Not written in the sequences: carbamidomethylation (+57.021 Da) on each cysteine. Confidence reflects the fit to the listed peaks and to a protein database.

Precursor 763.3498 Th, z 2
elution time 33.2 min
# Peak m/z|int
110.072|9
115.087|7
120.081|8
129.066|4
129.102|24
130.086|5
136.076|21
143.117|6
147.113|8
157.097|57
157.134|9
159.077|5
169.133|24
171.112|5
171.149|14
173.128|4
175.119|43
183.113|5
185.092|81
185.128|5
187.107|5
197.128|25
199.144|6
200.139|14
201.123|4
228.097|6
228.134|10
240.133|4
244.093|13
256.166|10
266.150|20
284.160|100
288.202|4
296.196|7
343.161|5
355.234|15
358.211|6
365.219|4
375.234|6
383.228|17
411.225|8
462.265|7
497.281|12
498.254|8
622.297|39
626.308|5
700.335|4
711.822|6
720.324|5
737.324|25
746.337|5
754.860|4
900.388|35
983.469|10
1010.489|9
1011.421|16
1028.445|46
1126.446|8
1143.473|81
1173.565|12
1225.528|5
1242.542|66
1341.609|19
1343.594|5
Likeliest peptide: SPVVDQYDCSSIR
Confidence: 99%
Close rivals: none in contention
PTMs: only the fixed ones
Calculated monoisotopic mass: 1524.6879 Da
Mass error: -1.8 ppm
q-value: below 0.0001
Protein: Coumaryl-coa ligase (CCL1, B7FT13)
Protein positions: 275-287
Order not shown by the fragments: S1-P2
What each peak is: 175.119 (y1) | 288.202 (y2) | 375.234 (y3) | 462.265 (y4) | 622.297 (y5) | 737.324 (y6) | 900.388 (y7) | 1028.445 (y8) | 1143.473 (y9) | 1242.542 (y10) | 1341.609 (y11) | 185.092 (b2) | 284.160 (b3) | 383.228 (b4) | 498.254 (b5) | 626.308 (b6) | 358.211 (y3-NH3) | 1011.421 (y8-NH3) | 1126.446 (y9-NH3) | 266.150 (b3-H2O) | 365.219 (b4-H2O) | 157.097 (a2) | 256.166 (a3) | 355.234 (a4) | 169.133 (int. PV-CO) | 171.149 (int. VV-CO) | 173.128 (int. SI-CO) | 183.113 (int. SI-H2O) | 197.128 (int. PV) | 199.144 (int. VV) | 201.123 (int. SI) | 244.093 (int. DQ) | 296.196 (int. PVV) | 343.161 (int. VDQ) | 411.225 (int. PVVD) | 136.076 (Imm-Y)

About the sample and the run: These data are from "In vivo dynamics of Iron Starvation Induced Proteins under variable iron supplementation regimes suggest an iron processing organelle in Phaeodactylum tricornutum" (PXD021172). Species: Phaeodactylum tricornutum. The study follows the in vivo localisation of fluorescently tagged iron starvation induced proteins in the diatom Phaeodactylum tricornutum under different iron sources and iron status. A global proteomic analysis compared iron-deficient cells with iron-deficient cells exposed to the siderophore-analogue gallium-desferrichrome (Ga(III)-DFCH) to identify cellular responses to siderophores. Sample details: material: cells. Digestion was done with trypsin. The instrument used was Q Exactive Plus.